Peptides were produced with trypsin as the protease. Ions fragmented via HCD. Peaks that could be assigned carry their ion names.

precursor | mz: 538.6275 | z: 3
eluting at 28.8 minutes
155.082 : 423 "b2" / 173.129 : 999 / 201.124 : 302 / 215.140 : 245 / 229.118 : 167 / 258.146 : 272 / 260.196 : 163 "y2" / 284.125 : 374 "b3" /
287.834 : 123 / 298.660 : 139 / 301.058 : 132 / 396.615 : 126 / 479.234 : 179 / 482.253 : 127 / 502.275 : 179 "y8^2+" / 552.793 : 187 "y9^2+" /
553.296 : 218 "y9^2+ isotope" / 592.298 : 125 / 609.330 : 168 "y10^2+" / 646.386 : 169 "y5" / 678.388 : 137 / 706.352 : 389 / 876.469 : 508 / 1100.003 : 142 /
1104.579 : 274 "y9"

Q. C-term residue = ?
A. Lysine [K].

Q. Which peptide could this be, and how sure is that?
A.
1. GPEIITEEVKEEIK (0.99)

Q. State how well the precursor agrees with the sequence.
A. A theoretical m/z of 538.6259 puts the error at +2.9 ppm.

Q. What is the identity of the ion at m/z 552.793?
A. The identity of the m/z 552.793 peak is y9^2+: the last 9 residues (TEEVKEEIK), charge 2+.

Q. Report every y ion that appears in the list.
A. y2, y5, y8, y9 and y10.

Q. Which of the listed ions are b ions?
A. b2 and b3.